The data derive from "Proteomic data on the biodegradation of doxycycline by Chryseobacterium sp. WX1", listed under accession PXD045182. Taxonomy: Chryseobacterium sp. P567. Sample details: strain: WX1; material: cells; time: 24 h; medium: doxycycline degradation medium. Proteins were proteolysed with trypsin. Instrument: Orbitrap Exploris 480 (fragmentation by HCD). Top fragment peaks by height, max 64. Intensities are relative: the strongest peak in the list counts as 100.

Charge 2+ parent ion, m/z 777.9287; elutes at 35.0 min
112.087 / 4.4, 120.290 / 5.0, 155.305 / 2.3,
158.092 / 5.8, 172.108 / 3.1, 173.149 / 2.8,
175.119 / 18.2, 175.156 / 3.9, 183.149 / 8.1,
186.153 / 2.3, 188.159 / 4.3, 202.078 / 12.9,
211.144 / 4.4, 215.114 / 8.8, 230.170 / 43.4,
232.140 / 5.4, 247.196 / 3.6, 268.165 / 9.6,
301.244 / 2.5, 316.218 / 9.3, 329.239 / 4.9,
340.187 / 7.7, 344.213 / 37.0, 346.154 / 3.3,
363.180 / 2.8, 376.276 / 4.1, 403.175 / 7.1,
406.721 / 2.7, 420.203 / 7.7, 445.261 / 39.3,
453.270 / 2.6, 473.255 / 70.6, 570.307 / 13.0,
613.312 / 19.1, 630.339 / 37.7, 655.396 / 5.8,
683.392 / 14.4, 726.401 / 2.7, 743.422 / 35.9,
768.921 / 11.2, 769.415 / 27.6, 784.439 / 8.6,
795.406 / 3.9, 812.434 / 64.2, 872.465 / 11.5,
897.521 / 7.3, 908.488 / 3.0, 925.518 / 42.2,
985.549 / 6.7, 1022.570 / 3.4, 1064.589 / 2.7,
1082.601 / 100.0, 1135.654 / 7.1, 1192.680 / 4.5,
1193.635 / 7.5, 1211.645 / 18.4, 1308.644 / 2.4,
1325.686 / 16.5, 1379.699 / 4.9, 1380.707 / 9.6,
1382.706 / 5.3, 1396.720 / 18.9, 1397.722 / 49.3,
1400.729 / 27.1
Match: (+229.16)-NEPIEIPIGMGR (confident)
Mods: a TMT 6/10/11-plex tag on the N-terminus | Theoretical neutral mass: 1553.8439 Da | Intensity explained: 80% | Cleavages seen: 11 of 11 | Residues the ladder does not order: none
Fragment annotation: y10 = 1082.601, b2 = 473.255, b5 = 812.434, tag ion = 230.170, b6 = 925.518, a2 = 445.261, y6 = 630.339, b1 = 344.213, y7 = 743.422, prec-NH3++ = 769.415, y6-NH3 = 613.312, y11 = 1211.645, y1 = 175.119, b4 = 683.392, b3 = 570.307, y8 = 872.465, prec-H2O++ = 768.921, internal PIG = 268.165, a1 = 316.218, y2-NH3 = 215.114, a5 = 784.439, internal PI-CO = 183.149, internal EPI = 340.187, y4 = 420.203, y11-H2O = 1193.635, a6 = 897.521, b8 = 1135.654, y4-NH3 = 403.175, y9 = 985.549, a4 = 655.396, y1-NH3 = 158.092, y2 = 232.140, b9 = 1192.680, internal PI = 211.144, immonium R-NH3 = 112.087, b5-NH3 = 795.406, b7 = 1022.570, y3-NH3 = 346.154, b6-NH3 = 908.488, y3 = 363.180, y10-H2O = 1064.589, y7-NH3 = 726.401, internal PIEI = 453.270